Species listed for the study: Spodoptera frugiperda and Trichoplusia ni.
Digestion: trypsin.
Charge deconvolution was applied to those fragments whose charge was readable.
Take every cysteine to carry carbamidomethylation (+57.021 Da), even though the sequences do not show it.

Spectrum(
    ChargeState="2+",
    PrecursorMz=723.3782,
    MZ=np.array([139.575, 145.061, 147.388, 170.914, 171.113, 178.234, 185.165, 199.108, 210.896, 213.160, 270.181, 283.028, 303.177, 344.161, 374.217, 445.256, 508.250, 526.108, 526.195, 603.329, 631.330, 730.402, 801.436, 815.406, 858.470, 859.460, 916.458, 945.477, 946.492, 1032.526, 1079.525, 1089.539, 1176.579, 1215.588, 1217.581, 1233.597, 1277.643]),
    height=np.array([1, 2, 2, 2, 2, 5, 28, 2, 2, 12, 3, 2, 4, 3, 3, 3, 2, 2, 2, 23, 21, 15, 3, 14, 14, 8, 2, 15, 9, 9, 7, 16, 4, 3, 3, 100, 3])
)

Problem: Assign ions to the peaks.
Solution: 303.177 -> y3 | 374.217 -> y4 | 445.256 -> y5 | 631.330 -> y6 | 730.402 -> y7 | 801.436 -> y8 | 858.470 -> y9 | 945.477 -> y10 | 1032.526 -> y11 | 1089.539 -> y12 | 1176.579 -> y13 | 1233.597 -> y14 | 213.160 -> b2 | 270.181 -> b3 | 508.250 -> y11-17^2 | 1215.588 -> y14-18 | 185.165 -> a2 | 145.061 -> internal GS | 171.113 -> internal AV

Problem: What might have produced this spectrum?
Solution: IVGSGSSGAVWAAGAR (prob. 0.99)

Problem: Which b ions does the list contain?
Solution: b2 and b3.